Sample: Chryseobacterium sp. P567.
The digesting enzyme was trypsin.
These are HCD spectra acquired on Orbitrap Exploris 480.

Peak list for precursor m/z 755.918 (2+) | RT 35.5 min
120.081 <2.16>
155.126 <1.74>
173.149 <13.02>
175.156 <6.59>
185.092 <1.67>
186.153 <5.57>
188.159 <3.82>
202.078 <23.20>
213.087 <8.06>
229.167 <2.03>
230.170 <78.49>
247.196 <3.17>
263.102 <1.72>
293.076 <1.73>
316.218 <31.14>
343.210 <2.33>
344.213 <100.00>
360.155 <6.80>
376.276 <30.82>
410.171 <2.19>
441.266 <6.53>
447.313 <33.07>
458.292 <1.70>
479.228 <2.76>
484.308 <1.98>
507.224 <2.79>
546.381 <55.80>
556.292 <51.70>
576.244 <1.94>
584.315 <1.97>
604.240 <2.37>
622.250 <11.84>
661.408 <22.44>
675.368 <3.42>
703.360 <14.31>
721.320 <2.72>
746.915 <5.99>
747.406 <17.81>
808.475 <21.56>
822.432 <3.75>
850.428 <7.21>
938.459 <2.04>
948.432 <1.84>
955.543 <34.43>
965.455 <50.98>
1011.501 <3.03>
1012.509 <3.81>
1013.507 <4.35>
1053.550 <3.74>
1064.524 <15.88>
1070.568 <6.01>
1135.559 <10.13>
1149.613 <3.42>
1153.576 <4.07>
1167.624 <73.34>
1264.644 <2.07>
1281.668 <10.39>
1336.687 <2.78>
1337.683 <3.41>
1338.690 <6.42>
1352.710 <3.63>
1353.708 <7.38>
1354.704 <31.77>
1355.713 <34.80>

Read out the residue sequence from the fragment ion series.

Precursor at m/z 755.918 and 2+, hence neutral mass 1509.821 Da.

y ions read from the C-terminal end; the starting point is water plus a proton (19.018):
y1 376.276: +357.258 = K(+229.16)
y2 447.313: +71.037 = A
y3 546.381: +99.068 = V
y4 661.408: +115.027 = D
y5 808.475: +147.067 = F
y6 955.543: +147.068 = F
y7 1070.568: +115.025 = D
y8 1167.624: +97.056 = P
Subtract the last y ion from the whole peptide (MH+): 343.20 = N with the terminal +229.16

b series, reading in from the N-terminus, initial value a proton (1.007):
b1 344.213: +343.206 = N with the terminal +229.16
b2 441.266: +97.053 = P
b3 556.292: +115.026 = D
b4 703.360: +147.068 = F
b5 850.428: +147.068 = F
b6 965.455: +115.027 = D
b7 1064.524: +99.069 = V
b8 1135.559: +71.035 = A
How far from the last b ion to MH+ minus water? 357.26 = K(+229.16)

Peptide: [TMT6plex]-NPDFFDVAK[TMT6plex] | calculated mass: 1509.823 Da.

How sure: confident, 99%
Ions assigned:
344.213	b1
230.170	cleaved tag
1167.624	y8
546.381	y3
556.292	b3
965.455	b6
955.543	y6
447.313	y2
316.218	a1
376.276	y1
661.408	y4
808.475	y5
747.406	parent-NH3(2+)
1064.524	b7
703.360	b4
622.250	internal PDFFD
1135.559	b8
213.087	internal PD
850.428	b5
360.155	internal PDF
441.266	b2
1070.568	y7
746.915	parent-H2O(2+)
822.432	a5
1053.550	y7-NH3
675.368	a4
1149.613	y8-H2O
507.224	internal PDFF
721.320	internal PDFFDV
410.171	internal DFF
120.081	immonium F
584.315	y8(2+)
948.432	b6-NH3
263.102	internal DF
185.092	internal PD-CO